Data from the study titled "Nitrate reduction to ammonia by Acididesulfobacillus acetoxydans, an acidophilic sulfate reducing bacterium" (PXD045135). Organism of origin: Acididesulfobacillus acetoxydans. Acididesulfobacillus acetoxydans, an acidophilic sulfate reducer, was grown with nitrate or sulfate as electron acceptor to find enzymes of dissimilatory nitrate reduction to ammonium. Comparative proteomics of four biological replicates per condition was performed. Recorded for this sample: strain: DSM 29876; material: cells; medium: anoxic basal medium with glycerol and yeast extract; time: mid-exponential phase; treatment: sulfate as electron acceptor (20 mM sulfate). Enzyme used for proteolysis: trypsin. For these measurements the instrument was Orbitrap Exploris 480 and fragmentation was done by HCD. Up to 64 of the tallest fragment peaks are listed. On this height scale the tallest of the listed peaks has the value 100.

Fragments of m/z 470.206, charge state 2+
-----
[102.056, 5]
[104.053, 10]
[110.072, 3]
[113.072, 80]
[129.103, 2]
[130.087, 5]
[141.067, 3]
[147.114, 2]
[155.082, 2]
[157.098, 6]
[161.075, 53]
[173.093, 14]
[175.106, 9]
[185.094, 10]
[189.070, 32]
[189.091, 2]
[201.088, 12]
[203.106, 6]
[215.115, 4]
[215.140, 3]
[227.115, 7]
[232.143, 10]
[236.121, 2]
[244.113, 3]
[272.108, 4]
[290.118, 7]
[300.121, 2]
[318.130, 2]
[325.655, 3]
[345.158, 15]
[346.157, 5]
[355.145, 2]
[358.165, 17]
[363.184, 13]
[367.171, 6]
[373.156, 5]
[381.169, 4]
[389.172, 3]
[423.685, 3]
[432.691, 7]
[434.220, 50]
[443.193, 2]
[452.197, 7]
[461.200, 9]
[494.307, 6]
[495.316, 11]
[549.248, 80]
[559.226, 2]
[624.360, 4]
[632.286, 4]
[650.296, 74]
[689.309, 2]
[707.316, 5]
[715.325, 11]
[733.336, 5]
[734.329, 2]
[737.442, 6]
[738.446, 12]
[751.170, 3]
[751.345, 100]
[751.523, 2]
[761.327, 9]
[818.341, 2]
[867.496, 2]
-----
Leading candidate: GMTTDAMGR
Confidence: 99%
PTMs: none
Elemental formula: C35H62N12O14S2
Theoretical neutral mass: 938.3950 Da
Bonds covered: 6 of 8
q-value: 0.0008
Source protein: Serine hydroxymethyltransferase (glyA, A0A8S0W6D0)
Protein positions: 371-379
Ion assignments: 751.345 = y(7)+, 549.248 = y(5)+, 650.296 = y(6)+, 161.075 = a(2)+, 434.220 = y(4)+, 189.070 = b(2)+, 363.184 = y(3)+, 185.094 = int. TT-H2O, 104.053 = Imm-M, 232.143 = y(2)+, 461.200 = precursor-H2O++, 290.118 = b(3)+, 432.691 = y(8)-H2O++, 203.106 = int. TT, 367.171 = y(7)-H2O++, 373.156 = b(4)-H2O+, 733.336 = y(7)-H2O+, 346.157 = y(3)-NH3+, 272.108 = b(3)-H2O+, 632.286 = y(6)-H2O+, 215.115 = y(2)-NH3+, 325.655 = y(6)++, 389.172 = int. TTDA, 559.226 = b(6)-H2O+, 318.130 = int. TTD, 300.121 = int. TTD-H2O